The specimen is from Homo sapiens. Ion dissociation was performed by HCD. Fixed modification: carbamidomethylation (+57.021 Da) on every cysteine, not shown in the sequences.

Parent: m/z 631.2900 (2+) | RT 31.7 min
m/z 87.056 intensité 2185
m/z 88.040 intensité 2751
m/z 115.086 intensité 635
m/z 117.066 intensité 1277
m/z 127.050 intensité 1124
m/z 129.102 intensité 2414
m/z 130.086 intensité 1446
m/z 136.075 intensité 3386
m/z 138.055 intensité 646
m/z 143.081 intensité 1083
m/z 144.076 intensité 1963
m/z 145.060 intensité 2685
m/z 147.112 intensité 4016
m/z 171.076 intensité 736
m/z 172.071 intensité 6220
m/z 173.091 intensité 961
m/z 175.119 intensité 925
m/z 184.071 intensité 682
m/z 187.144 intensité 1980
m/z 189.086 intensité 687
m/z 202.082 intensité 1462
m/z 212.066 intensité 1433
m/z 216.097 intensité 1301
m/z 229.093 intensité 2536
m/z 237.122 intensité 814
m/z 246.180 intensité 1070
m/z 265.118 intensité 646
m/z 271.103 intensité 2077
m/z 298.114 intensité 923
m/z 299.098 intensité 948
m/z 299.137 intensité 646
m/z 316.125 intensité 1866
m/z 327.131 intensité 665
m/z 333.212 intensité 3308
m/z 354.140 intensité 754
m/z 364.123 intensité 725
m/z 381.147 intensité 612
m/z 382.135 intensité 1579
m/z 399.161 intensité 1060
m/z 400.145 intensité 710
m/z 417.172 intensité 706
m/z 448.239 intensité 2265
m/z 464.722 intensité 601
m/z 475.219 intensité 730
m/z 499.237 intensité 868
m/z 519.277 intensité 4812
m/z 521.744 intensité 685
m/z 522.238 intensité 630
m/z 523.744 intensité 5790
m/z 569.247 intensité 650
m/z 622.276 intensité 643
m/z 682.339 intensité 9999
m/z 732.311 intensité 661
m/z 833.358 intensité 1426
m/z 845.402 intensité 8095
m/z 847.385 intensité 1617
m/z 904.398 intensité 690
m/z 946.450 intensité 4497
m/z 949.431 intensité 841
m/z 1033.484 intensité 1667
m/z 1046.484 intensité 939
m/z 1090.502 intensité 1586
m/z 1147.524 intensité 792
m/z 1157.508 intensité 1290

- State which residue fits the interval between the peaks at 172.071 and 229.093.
  Between the peaks lies a gap of 57.022, matching glycine (G), for which the residue mass is 57.021.

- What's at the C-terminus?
  Lysine, i.e. K.

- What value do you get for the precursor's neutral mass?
  1260.565 Da = 2 × (m/z − 1.00728).

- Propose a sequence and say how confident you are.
  NGGSTYYADSVK
ID confidence: 99%

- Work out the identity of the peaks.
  {"87.06": "a1", "88.04": "D immonium", "117.07": "int. GS-CO", "127.05": "int. GS-H2O", "129.10": "y1-H2O", "130.09": "y1-NH3", "136.08": "Y immonium", "144.08": "a2", "145.06": "int. GS", "147.11": "y1", "171.08": "int. ST-H2O", "172.07": "b2", "184.07": "int. GGS-H2O", "189.09": "int. ST", "202.08": "int. GGS", "212.07": "b3-NH3", "229.09": "b3", "237.12": "int. TY-CO", "246.18": "y2", "265.12": "int. TY", "298.11": "b4-H2O", "299.10": "b4-NH3", "299.14": "int. YY-CO", "316.13": "b4", "327.13": "int. YY", "333.21": "y3", "399.16": "b5-H2O", "400.15": "b5-NH3", "417.17": "b5", "448.24": "y4", "464.72": "y8-H2O++", "519.28": "y5", "622.28": "prec-H2O++", "682.34": "y6", "845.40": "y7", "946.45": "y8", "1033.48": "y9", "1090.50": "y10", "1147.52": "y11"}

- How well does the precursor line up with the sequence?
  Using the theoretical m/z of 631.2884, one obtains an error of +2.5 ppm.